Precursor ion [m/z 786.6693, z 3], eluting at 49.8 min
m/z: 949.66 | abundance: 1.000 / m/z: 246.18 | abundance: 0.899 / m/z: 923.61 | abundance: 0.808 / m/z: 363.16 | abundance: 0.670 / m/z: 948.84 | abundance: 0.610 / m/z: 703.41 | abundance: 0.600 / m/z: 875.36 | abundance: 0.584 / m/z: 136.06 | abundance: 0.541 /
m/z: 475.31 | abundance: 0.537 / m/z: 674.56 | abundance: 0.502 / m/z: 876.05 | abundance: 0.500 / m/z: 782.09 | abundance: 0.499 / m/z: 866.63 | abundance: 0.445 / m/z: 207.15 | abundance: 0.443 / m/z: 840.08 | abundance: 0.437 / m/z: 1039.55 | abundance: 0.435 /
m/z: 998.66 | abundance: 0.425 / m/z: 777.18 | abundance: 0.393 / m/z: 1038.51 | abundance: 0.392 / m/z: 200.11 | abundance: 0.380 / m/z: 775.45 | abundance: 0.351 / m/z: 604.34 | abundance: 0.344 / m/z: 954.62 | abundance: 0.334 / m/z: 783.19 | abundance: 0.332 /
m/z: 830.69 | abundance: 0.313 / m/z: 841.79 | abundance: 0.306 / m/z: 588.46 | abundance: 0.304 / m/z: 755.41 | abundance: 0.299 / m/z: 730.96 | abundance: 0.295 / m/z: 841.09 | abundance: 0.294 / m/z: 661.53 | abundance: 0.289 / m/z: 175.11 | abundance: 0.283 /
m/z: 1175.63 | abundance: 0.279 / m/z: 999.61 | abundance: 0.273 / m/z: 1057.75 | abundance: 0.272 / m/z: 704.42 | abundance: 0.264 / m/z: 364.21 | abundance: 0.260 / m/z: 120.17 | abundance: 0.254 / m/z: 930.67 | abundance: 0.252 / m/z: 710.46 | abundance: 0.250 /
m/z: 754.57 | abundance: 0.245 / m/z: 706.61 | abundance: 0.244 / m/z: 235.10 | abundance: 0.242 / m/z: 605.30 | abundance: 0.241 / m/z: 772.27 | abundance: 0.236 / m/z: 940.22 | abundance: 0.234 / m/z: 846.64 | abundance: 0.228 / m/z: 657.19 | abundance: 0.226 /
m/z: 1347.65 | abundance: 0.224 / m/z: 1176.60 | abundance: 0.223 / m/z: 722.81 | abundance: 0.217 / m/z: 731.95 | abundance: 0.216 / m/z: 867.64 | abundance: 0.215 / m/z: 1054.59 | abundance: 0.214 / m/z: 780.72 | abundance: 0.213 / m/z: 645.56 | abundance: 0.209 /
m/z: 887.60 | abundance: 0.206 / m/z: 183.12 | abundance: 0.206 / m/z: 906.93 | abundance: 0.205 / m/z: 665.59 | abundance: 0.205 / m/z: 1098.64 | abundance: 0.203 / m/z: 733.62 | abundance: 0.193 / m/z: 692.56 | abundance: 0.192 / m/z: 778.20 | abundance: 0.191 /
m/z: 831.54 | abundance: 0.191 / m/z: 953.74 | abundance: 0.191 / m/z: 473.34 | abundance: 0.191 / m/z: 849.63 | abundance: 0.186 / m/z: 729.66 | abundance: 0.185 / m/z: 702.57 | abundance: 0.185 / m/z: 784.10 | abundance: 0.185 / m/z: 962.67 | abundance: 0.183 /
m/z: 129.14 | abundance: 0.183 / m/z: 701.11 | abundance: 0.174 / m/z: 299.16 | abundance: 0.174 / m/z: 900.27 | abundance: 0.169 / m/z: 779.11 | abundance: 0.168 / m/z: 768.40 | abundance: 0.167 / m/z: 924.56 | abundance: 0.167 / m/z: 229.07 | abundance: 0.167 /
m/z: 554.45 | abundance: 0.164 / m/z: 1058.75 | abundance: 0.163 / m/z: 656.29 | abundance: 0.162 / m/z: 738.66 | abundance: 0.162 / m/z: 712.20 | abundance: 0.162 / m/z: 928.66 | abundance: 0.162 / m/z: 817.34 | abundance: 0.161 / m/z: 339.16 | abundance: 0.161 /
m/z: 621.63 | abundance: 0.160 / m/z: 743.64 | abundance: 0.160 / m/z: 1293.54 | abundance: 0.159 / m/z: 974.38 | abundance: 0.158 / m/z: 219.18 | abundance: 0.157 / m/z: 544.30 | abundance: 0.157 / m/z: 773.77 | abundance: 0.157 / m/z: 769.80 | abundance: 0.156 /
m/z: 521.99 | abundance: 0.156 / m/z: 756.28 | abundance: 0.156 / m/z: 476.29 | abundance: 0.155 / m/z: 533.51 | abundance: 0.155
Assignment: YAQVFADTDGN(+0.98)HDGYVEGGDAR, probability 95%
Modifications: deamidation on N11
Chemical formula: C100H140N28O39
Calculated monoisotopic mass: 2356.9832 Da
Error: +1.2 ppm
Observed mass: 2356.986 Da
Order not shown by the fragments: Y1-A2, D7-D9, G10-N11, G14-Y15, G18-D20
Marked peaks: 120.17 -> immonium F | 136.06 -> immonium Y | 175.11 -> y1 | 207.15 -> a2 | 235.10 -> b2 | 246.18 -> y2 | 363.16 -> b3 | 475.31 -> y5 | 476.29 -> y5 M+1 | 588.46 -> y11^2 | 604.34 -> y6 | 674.56 -> y13^2 | 703.41 -> y7 | 704.42 -> y7 M+1 | 840.08 -> y16^2 | 866.63 -> y8 or y17-H2O^2 | 875.36 -> y17^2 | 923.61 -> y9 | 924.56 -> y9 M+1 | 948.84 -> y18^2 | 998.66 -> y19^2 | 1038.51 -> y10 | 1175.63 -> y11 | 1176.60 -> y11 M+1 | 1347.65 -> y13

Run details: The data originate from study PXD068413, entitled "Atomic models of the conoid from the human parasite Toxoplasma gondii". Sample from Toxoplasma gondii. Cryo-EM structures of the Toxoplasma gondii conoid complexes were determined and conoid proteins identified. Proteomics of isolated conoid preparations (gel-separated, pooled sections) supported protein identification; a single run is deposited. Protease: trypsin. Acquisition instrument: Orbitrap Eclipse. The fragment scans are low resolution (about ±0.5 m/z).